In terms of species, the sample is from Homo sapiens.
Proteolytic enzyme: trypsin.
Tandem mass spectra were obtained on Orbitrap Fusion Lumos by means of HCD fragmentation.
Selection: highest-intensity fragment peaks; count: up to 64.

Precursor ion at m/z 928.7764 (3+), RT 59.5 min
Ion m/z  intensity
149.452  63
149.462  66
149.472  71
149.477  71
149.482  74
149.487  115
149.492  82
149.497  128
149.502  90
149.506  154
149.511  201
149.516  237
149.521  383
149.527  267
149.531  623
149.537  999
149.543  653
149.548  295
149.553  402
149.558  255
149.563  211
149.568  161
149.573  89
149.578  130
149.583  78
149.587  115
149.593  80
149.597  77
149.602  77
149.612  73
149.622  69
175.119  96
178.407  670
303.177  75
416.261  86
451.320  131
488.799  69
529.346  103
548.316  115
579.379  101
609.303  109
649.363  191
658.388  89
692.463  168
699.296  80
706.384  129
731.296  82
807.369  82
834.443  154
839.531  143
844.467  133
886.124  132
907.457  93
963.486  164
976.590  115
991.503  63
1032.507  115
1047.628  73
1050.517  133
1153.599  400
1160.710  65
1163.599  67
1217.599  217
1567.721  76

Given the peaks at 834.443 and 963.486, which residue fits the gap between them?
Here the gap is 129.043, a match for glutamate (E) with its residue mass of 129.043.

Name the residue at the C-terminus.
Arginine (R).

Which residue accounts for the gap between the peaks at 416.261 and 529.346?
Observed difference: 113.085. Matching residue: leucine or isoleucine (L/I). Residue mass: 113.084.

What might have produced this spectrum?
[TMTpro]-GWTGQESLSDSDPEM[Oxidation]WELLQR
Probability correct: 99%
Close rivals: -

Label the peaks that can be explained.
175.119 y1, 303.177 y2, 416.261 y3, 529.346 y4, 658.388 y5, 844.467 y6, 991.503 y7, 1217.599 y9, 609.303 y9++, 548.316 b2, 649.363 b3, 706.384 b4, 834.443 b5, 963.486 b6, 1050.517 b7, 1163.599 b8, 1567.721 b12, 1153.599 y9-CH4SO, 1032.507 b7-H2O

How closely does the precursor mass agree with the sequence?
Theoretical m/z 928.7750; mass error +1.5 ppm.